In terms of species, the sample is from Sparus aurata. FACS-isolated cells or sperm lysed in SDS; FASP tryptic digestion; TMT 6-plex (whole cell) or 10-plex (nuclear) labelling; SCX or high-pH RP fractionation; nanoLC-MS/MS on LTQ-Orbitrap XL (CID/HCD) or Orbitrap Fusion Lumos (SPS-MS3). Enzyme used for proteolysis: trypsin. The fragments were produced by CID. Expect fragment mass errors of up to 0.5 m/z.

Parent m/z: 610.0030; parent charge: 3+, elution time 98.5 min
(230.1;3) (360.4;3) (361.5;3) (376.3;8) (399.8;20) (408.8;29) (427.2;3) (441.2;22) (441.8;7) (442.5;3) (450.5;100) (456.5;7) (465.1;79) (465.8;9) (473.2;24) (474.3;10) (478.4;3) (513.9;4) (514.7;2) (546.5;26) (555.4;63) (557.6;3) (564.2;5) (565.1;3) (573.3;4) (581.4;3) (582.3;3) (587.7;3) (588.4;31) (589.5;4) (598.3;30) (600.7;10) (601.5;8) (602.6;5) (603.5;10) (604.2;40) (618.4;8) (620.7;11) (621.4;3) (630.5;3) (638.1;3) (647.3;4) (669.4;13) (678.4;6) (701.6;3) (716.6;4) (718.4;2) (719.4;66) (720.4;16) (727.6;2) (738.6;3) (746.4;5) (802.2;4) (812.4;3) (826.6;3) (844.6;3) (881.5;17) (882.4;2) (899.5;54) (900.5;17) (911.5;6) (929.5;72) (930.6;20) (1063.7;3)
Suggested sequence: (+229.16)-SSTLTPLPTIDPSNR (confidence 0.99)
Chemical formula: C76[13C]4H135N20[15N]O27; Theoretical neutral mass: 1826.9941 Da; Error: -3.8 ppm; Explained intensity: 79%; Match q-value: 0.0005; Taxon: Sparus aurata; Measured neutral mass: 1826.987 Da; Residues the ladder does not order: S1-L4, T9-I10, P12-R15
Identified fragments:
* 376.3 = y3 or a2
* 408.8 = b6++
* 441.2 = y8-H2O++
* 450.5 = y8++
* 465.1 = b7++
* 473.2 = y4
* 474.3 = y4 isotope
* 513.9 = b8++
* 546.5 = y10-H2O++
* 555.4 = y10++
* 588.4 = y5
* 589.5 = y5 isotope
* 604.2 = parent-H2O+++
* 618.4 = b4
* 620.7 = b10++
* 669.4 = b11-H2O++
* 678.4 = b11++
* 719.4 = b5
* 720.4 = b5 isotope
* 881.5 = y8-H2O
* 899.5 = y8
* 900.5 = y8 isotope
* 911.5 = b7-H2O
* 929.5 = b7
* 930.6 = b7 isotope